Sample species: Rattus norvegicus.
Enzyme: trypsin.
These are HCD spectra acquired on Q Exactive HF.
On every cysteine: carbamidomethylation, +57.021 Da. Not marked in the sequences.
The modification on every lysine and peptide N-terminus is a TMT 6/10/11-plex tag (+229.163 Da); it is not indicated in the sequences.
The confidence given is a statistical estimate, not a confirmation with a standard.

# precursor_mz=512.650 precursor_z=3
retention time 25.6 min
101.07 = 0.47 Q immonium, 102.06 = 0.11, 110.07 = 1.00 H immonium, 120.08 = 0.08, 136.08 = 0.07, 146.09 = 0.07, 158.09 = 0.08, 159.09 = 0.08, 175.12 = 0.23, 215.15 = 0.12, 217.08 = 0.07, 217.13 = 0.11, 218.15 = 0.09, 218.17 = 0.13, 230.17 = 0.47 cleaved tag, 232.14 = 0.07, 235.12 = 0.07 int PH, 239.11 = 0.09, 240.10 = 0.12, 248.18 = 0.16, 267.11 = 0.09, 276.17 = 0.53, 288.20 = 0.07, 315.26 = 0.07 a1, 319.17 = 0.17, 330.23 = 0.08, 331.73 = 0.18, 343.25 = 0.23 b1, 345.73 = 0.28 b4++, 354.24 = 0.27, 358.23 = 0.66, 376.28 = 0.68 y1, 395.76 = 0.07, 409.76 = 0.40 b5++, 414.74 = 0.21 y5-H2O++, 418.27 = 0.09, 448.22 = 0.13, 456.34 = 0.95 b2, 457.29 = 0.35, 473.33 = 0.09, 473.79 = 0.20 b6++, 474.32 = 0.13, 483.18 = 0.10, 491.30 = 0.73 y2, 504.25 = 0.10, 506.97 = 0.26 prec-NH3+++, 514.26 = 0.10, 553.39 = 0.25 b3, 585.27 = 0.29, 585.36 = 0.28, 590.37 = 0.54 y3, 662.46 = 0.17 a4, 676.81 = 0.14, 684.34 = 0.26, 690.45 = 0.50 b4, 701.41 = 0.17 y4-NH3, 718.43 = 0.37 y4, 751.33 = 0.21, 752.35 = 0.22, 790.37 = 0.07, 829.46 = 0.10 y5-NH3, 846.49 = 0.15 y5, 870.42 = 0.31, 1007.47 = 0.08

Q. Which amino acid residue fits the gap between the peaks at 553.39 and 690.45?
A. The gap amounts to 137.06; the matching residue is histidine (H) at residue mass 137.06.

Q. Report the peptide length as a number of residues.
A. The peptide is 9 residues long.

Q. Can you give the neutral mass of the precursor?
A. 1534.928 Da, obtained as 3 × (m/z − 1.00728).

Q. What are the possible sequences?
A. ILPHQQVDK (confidence 99%)

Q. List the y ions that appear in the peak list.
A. y1, y2, y3, y4 and y5.

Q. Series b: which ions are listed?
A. b1, b2, b3, b4, b5 and b6.

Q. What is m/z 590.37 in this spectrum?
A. Ion y3 is the peak at m/z 590.37: the last 3 residues (VDK), charge 1+.

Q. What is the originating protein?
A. Malignant T-cell-amplified sequence 1 (Mcts1, Q4G009), residues 92 to 100.